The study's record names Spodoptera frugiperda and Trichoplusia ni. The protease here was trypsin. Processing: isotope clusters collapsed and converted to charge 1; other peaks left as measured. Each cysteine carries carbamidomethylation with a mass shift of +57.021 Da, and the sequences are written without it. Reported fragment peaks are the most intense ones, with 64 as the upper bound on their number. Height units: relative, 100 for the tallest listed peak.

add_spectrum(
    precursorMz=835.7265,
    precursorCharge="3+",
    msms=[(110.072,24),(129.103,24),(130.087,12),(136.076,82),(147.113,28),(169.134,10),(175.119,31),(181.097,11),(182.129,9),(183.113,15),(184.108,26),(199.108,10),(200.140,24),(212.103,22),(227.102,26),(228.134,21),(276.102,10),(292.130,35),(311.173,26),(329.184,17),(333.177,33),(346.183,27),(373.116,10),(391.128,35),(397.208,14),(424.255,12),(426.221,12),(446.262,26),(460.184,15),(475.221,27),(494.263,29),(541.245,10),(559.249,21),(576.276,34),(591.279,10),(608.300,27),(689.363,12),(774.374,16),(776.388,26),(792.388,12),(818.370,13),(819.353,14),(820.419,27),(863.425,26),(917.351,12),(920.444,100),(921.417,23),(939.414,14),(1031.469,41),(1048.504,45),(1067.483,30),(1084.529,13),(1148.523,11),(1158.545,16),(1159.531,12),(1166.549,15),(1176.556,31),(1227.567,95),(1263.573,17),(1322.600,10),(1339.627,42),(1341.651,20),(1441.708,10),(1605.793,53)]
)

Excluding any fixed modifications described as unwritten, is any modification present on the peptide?
The answer is yes: oxidation on M9.

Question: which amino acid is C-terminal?
Arginine [R].

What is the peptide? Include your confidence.
* NPPALDPSM(ox)QVYQQGSSLTEGNR, probability 0.99

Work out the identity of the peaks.
Y immonium: 136.076
y1: 175.119
a2: 184.108
QV-CO internal: 200.140
b2: 212.103
QV internal: 228.134
M(ox)Q internal: 276.102
b3-NH3: 292.130
y3: 346.183
PALD internal: 397.208
PSM(ox)Q internal: 460.184
y4: 475.221
PPALD internal: 494.263
y5-NH3: 559.249
y5: 576.276
b6-NH3: 591.279
b6: 608.300
y6: 689.363
b8-H2O: 774.374
y7: 776.388
b8: 792.388
y8: 863.425
y9: 920.444
b9-H2O: 921.417
b9: 939.414
y10-NH3: 1031.469
y10: 1048.504
b10: 1067.483
b11-H2O: 1148.523
y11-H2O: 1158.545
y11-NH3: 1159.531
b11: 1166.549
y11: 1176.556
y12-NH3: 1322.600
y12: 1339.627

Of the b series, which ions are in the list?
b2, b6, b8, b9, b10 and b11.

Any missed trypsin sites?
Missed sites: 0.

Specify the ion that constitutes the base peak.
Assignment for m/z 920.444: y9, i.e. the last 9 residues (GSSLTEGNR), charge 1+.